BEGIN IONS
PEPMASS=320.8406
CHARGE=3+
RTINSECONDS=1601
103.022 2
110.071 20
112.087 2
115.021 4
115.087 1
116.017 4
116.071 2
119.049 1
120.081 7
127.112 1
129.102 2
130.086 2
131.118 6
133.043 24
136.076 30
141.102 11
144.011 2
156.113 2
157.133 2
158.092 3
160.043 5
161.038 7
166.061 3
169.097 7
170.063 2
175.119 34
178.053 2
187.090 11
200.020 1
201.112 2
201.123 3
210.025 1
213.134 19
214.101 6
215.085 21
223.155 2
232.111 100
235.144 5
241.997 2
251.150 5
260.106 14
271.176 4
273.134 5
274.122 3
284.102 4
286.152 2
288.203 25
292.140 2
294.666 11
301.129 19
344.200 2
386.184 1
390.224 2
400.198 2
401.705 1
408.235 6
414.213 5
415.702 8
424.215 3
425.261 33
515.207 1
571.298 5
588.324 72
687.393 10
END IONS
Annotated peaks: y1 at 175.119, y2 at 288.203, y3 at 425.261, y3++ at 213.134, y4 at 588.324, y4++ at 294.666, y5 at 687.393, y5++ at 344.200, y6++ at 424.215, b2 at 274.122, y1-NH3 at 158.092, y2-NH3 at 271.176, y3-NH3 at 408.235, y4-NH3 at 571.298, y4-NH3++ at 286.152, y6-NH3++ at 415.702, internal HL-CO at 223.155, internal C[Carbamidomethyl]V-CO at 232.111, internal HL at 251.150, internal C[Carbamidomethyl]V at 260.106, internal YH-CO at 273.134, internal YH at 301.129, internal VYH at 400.198, internal YHL at 414.213, immonium H at 110.071, immonium R-NH3 at 112.087, immonium C(cam) at 133.043, immonium Y at 136.076
Interpretation: IC[Carbamidomethyl]VYHLR
ID confidence: 99%
Competing matches: -
Calculated mass: 959.5011 Da
Mass error: -1.2 ppm
Intensity explained: 77%
Cleavages seen: 6 of 6
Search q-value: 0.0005
Residues whose order the peaks leave open: none

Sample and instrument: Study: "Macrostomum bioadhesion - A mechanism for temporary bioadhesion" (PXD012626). Biological source: Macrostomum lignano. Sample conditions: strain: DV1; material: adhesive footprints. Peptides were produced with trypsin as the protease. Run on Q Exactive, fragmented with HCD.